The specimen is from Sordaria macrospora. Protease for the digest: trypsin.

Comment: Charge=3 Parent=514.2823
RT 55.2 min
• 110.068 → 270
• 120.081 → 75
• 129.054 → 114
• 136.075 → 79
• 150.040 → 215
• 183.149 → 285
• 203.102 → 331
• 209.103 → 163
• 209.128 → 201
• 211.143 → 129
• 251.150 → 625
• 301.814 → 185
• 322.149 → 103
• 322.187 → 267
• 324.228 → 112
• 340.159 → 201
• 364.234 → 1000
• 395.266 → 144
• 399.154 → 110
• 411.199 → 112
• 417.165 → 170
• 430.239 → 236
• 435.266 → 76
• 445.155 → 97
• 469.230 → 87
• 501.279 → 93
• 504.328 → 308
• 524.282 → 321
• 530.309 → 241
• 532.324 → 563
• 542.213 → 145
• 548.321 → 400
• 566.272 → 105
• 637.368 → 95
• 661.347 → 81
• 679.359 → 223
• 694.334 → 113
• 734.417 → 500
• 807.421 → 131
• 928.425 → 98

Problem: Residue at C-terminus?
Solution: The residue is serine (S).

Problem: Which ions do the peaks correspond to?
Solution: {"y2 +PS": 203.102, "y3 +H": 340.159, "y4 +A": 411.199, "y5 +L": 524.282, "y6 +I": 637.368, "y7 +P": 734.417, "b2 +LH": 251.150, "b3 +I": 364.234, "b5 +PS": 548.321, "b6 +M": 679.359, "b7 +Q": 807.421, "y3-H2O": 322.149, "b5-H2O": 530.309, "b6-H2O": 661.347, "int IP-CO": 183.149, "int AH": 209.103, "int IP": 211.143, "int LAH": 322.187, "int PIL": 324.228, "int PILA": 395.266, "int PILAH": 532.324}

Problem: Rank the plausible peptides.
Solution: LHIPSMQPILAHPS
ID confidence: 0.99
Other candidates: nothing close

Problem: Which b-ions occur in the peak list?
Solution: b2, b3, b5, b6 and b7.

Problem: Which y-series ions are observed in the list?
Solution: y2, y3, y4, y5, y6 and y7.

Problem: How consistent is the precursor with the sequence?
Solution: That is an error of +1.2 ppm, since the calculated m/z is 514.2817.

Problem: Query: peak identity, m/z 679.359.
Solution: The ion b6 accounts for m/z 679.359: the first 6 residues (LHIPSM), charge 1+.